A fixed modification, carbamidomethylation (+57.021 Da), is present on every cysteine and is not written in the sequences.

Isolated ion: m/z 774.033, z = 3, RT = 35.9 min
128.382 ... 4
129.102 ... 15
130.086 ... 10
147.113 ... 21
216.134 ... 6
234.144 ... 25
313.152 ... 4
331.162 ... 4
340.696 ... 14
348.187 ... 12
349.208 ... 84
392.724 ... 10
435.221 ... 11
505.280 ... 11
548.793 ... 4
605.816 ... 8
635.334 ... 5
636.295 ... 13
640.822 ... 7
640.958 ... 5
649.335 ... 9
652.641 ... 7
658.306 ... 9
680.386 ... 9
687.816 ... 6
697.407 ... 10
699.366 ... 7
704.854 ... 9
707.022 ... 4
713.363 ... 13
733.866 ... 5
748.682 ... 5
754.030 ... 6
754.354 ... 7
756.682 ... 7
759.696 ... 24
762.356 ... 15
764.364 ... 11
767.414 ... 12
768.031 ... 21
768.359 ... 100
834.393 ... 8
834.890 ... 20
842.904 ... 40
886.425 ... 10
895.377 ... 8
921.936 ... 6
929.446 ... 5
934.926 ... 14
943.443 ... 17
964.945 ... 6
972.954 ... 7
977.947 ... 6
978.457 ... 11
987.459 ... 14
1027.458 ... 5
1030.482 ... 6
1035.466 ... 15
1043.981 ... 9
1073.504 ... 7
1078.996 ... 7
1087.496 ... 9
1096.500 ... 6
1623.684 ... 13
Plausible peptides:
1. (+43.01)-RIRIDSPQSNSQGSDSNSNSK - tentative
Precursor neutral mass: 2319.077 Da
Annotation: 129.102 y(1)-H2O; 130.086 y(1)-NH3; 147.113 y(1); 216.134 y(2)-H2O; 234.144 y(2); 313.152 int. SPQ; 331.162 y(3)-NH3; 340.696 b(5)-NH3^2; 348.187 y(3); 349.208 b(5)^2; 392.724 b(6)^2; 435.221 y(4); 505.280 b(8)^2; 548.793 b(9)^2; 605.816 b(10)^2; 636.295 y(6); 640.822 b(11)-NH3^2; 649.335 b(11)^2; 680.386 b(5)-NH3; 697.407 b(5); 704.854 b(12)-NH3^2; 713.363 b(12)^2; 767.414 b(6)-NH3; 768.031 precursor-H2O^3; 768.359 precursor-NH3^3; 834.393 b(15)-NH3^2; 842.904 b(15)^2; 886.425 b(16)^2; 895.377 y(9); 934.926 b(17)-NH3^2; 943.443 b(17)^2; 977.947 b(18)-H2O^2; 978.457 b(18)-NH3^2; 1035.466 b(19)-NH3^2; 1043.981 b(19)^2; 1078.996 b(20)-NH3^2; 1087.496 b(20)^2; 1623.684 y(16)

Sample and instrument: The material is from Trichoplusia ni. Recorded for this sample: strain: High Five cells; material: purified recombinant human UBR4/KCMF1/CALM1 complex with copurified insect proteins; extract: HisTrap affinity and size-exclusion purification. Digest: trypsin. Spectra from Orbitrap Exploris 480, fragmentation method HCD.